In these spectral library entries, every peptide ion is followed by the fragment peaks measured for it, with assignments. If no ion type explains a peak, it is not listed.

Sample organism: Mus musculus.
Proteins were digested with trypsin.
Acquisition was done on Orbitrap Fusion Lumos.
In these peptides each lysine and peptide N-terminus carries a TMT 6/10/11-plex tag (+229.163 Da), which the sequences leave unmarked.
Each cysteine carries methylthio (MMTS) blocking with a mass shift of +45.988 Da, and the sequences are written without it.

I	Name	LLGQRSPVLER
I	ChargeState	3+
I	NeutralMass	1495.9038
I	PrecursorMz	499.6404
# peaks
158.0922:13 y1-17
175.1187:100 y1
230.1699:35 intact tag
307.1868:17 y5(2+)
315.2592:13 a1
343.2540:37 b1
399.2628:34 b5(2+)
417.2451:21 y3
442.7790:16 b6(2+)
456.3379:35 b2
493.6377:16 prec-18(3+)
513.3589:24 b3
516.3133:19 y4
540.8399:38 b8(2+)
577.8348:15 y10(2+)
578.3359:20 y10(2+) 13C
597.3815:30 b9(2+)
597.8827:41 b9(2+) 13C
613.3660:71 y5
641.4173:20 b4
661.9017:37 b10(2+)
662.4036:60 b10(2+) 13C
700.3979:52 y6
780.4918:12 b5-17
839.4718:11 y7-17
Assignment confidence: 99%

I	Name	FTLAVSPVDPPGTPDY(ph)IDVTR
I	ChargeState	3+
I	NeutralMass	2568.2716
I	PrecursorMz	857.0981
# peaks
120.0805:8 immonium F
155.0811:10 int(PG)
175.1184:14 y1
185.0916:11 int(SP)
213.0864:8 int(DP)
230.1696:16 intact tag
252.1337:8 int(PPG)
256.1286:12 int(PGT)
276.1661:9 y2
312.1549:30 int(PVD)
353.1814:17 int(PPGT)
375.2344:33 y3
377.2379:16 b1
399.1865:11 int(SPVD)
478.2854:28 b2
490.2614:9 y4
529.7305:27 y8(2+)
563.3743:8 a3
591.3694:46 b3
648.2859:13 y11-18(2+)
657.2914:13 y11(2+)
662.4066:100 b4
696.8127:16 y12-18(2+)
705.8178:41 y12(2+)
706.3192:41 y12(2+) 13C
733.4798:8 a5
761.4749:72 b5
830.4957:23 b6-18
846.3745:17 y6
848.5065:65 b6
961.4003:10 y7
1058.4532:65 y8
1159.6530:35 b9
1198.5111:11 y10-18
1216.5219:22 y10
1313.5742:23 y11
1314.5763:23 y11 13C
Assignment confidence: 99%

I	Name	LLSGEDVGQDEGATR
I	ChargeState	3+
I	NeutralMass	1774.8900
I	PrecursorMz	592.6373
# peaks
102.0549:4 immonium E
175.1187:6 y1
186.0871:4 int(GQ)
187.0711:5 int(GE)
227.0661:3 int(ED-18)
230.1700:8 intact tag
245.0766:3 int(ED)
259.1399:2 y2-17
276.1665:4 y2
284.0876:5 int(GED-18)
302.0982:4 int(GED)
343.2542:9 b1
379.6750:4 y7-18(2+)
389.1301:3 int(SGED)
404.2250:18 y4
456.3383:13 b2
515.2571:4 y5-18
525.3596:2 b3-18
533.2676:20 y5
543.3693:13 b3
600.3915:14 b4
648.2947:29 y6
701.4396:4 a5
729.4341:16 b5
759.3268:4 y7-17
776.3528:12 y7
815.3640:2 y8-18
816.3481:9 y8-17
826.4503:4 b6-18
833.3744:53 y8
844.4607:100 b6
932.4424:4 y9
943.5294:9 b7
1000.5501:6 b8
Assignment confidence: 99%